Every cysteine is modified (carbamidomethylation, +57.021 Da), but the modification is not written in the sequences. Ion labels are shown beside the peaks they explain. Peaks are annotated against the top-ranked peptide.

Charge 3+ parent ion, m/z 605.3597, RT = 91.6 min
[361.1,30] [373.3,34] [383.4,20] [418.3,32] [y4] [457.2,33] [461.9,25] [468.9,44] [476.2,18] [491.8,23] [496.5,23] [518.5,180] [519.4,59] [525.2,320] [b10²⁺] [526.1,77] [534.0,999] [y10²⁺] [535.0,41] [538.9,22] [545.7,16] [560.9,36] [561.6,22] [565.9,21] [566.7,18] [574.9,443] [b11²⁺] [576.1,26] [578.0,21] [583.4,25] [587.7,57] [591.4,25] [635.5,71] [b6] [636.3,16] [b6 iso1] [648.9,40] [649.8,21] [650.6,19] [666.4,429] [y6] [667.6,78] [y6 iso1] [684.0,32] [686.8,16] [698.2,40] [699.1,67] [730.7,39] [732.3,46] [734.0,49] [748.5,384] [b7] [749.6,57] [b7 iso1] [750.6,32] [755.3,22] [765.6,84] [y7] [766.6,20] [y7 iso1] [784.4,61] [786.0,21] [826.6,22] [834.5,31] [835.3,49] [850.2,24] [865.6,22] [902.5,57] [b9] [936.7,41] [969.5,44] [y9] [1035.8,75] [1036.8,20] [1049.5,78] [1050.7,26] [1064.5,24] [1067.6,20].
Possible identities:
1) ISAHLLIPGFVFTGLTK - 99%
Molecular formula: C88H140N20O21 | Calculated monoisotopic mass: 1813.0502 Da | Precursor mass error: +3.9 ppm | Order taken from the database: I1-L6, F12-T13, G14-K17

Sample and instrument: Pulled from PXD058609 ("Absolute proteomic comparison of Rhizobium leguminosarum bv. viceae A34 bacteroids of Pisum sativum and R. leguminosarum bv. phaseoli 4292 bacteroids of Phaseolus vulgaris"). Sample conditions: material: root nodule bacteroids. Digestion of the proteins employed trypsin. MS2 spectra: CID, acquired on LTQ Orbitrap. Fragment tolerance: 0.5 m/z.